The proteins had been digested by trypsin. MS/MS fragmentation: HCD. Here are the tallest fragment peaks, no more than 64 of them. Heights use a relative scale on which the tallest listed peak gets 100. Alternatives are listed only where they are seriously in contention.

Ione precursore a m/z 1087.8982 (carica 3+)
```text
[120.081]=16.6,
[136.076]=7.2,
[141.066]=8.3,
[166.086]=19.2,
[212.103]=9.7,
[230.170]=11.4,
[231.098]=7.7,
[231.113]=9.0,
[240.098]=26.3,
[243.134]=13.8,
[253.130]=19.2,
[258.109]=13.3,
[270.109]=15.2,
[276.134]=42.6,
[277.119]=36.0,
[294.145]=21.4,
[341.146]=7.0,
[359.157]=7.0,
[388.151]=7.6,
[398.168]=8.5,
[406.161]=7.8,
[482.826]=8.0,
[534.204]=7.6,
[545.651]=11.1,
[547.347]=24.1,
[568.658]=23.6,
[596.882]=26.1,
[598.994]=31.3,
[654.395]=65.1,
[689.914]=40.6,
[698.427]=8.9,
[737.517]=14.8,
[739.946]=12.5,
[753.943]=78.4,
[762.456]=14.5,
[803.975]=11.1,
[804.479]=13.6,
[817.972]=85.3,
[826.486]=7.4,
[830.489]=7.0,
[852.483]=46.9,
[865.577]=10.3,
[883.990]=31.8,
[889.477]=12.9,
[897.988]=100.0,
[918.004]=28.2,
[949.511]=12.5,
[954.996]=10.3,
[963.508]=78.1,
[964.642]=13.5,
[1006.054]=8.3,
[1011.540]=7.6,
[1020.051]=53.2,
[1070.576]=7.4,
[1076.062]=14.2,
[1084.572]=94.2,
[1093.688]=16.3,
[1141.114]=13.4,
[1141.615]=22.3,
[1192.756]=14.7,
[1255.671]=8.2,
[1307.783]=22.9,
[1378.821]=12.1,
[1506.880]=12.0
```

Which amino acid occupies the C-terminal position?
F, phenylalanine.

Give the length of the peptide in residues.
It contains 23 residues.

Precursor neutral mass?
Take the m/z, subtract 1.00728, multiply what remains by 3, and you get 3260.673 Da.

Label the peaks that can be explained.
120.081 (F immonium); 166.086 (y(1)); 231.098 (int(TE)); 240.098 (int(EQ-H2O)); 243.134 (int(LE)); 258.109 (int(EQ)); 276.134 (y(2)-H2O); 277.119 (y(2)-NH3); 294.145 (y(2)); 341.146 (int(TEQ-H2O)); 359.157 (int(TEQ)); 406.161 (y(3)-NH3); 482.826 (b(3)++); 534.204 (int(C[+57.0215]MLE)); 547.347 (b(4)++); 596.882 (b(5)++); 654.395 (b(6)++); 689.914 (b(7)++); 737.517 (b(1)); 753.943 (b(8)++); 817.972 (b(9)++); 865.577 (b(2)); 889.477 (b(10)-NH3++); 897.988 (b(10)++); 954.996 (b(11)-NH3++); 963.508 (b(11)++); 964.642 (b(3)); 1011.540 (b(12)-NH3++); 1020.051 (b(12)++); 1076.062 (b(13)-NH3++); 1084.572 (b(13)++); 1093.688 (b(4)); 1141.114 (b(14)++); 1141.615 (b(14)++ 13C); 1192.756 (b(5)); 1307.783 (b(6)); 1378.821 (b(7)); 1506.880 (b(8))

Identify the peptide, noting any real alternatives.
- [+304.2071]-K[+304.2071]QVEVDAQQC[+57.0215]MLEILDTAGTEQF: 0.99

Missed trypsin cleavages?
The number of missed sites is 1: after K1.

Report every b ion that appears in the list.
b1, b2, b3, b4, b5, b6, b7, b8, b9, b10, b11, b12, b13 and b14.